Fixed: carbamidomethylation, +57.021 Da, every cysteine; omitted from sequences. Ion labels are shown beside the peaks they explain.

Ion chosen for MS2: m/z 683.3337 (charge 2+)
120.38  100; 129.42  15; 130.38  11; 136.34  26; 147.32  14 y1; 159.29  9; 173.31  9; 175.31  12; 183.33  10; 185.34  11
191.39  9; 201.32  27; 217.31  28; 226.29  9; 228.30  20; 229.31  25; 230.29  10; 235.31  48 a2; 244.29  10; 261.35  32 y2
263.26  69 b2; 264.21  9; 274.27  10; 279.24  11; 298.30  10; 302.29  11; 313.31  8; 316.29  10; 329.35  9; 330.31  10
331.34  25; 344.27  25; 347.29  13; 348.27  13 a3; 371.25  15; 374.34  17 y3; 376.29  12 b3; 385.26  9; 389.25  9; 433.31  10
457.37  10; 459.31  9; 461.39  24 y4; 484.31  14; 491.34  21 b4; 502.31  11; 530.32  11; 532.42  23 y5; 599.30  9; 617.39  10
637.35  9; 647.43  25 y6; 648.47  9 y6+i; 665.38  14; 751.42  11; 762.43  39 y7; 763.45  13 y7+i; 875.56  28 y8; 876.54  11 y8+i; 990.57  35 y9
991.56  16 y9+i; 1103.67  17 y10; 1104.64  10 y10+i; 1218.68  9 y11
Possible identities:
1. FDLDIDDASLNK | very high, 99%
Modifications: none | Chemical formula: C59H92N14O23 | Calculated monoisotopic mass: 1364.6460 Da | Mass error: +5.0 ppm | Share of listed intensity explained: 43% | Bonds covered: 11 of 11 | Neutral mass: 1364.653 Da | Order not fixed by the main ion series: none

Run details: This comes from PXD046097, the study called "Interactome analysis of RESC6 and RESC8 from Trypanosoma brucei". The sample was sourced from Trypanosoma brucei. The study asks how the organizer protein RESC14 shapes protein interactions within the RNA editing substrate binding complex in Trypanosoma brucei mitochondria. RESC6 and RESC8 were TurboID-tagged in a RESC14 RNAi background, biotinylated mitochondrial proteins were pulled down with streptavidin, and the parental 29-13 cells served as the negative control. Sample details: strain: procyclic form 29-13; material: mitochondrial extract; extract: streptavidin pulldown of biotinylated proteins; genotype: parental (no TurboID). Protein digestion was performed with trypsin. Fragmentation by HCD; spectra measured on Orbitrap Fusion Lumos. Fragments were measured at unit resolution, so match them within 0.5 m/z.